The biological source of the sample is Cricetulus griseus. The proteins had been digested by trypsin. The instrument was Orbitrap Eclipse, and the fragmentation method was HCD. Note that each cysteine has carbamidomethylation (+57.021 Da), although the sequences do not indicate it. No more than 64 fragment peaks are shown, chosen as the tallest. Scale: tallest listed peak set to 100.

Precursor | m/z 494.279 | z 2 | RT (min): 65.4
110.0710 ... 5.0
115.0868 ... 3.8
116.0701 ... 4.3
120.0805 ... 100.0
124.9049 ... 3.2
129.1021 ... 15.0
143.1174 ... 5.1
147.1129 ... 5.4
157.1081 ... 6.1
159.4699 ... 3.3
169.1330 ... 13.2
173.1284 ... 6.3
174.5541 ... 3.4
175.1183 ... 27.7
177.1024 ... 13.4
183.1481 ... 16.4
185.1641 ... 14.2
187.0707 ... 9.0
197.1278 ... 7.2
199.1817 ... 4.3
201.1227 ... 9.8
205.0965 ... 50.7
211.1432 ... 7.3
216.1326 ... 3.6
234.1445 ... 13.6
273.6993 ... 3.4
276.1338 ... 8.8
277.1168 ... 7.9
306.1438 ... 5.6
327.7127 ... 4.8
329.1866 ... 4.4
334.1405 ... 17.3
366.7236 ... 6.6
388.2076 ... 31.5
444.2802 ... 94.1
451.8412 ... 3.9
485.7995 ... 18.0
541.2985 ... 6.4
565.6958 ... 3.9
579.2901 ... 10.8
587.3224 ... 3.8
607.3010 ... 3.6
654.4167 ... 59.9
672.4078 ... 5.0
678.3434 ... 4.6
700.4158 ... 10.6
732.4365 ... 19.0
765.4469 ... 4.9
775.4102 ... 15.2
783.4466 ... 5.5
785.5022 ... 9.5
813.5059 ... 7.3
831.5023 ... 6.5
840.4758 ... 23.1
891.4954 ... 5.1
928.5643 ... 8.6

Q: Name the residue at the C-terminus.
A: Lysine (K).

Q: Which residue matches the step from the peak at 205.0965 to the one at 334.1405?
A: The difference is 129.0440, which corresponds to glutamate (E), residue mass 129.0426.

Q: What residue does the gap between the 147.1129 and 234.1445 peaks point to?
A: The step is 87.0316; serine (S) has residue mass 87.0320 and matches it.

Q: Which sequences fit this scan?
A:
* FGEPIPISK: 0.99

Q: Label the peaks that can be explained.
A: {"Imm-F": 120.0805, "y4": 444.2802, "y6": 654.4167, "b2": 205.0965, "y8": 840.4758, "b3": 334.1405, "internal PI-28": 183.1481, "y1-18": 129.1021, "y2": 234.1445, "a2": 177.1024, "internal IS": 201.1227, "internal GE": 187.0707, "internal PI": 211.1432, "internal IS-28": 173.1284, "a3": 306.1438, "y1": 147.1129, "y7-18": 765.4469, "y6^2+": 327.7127, "y2-18": 216.1326}

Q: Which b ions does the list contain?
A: b2 and b3.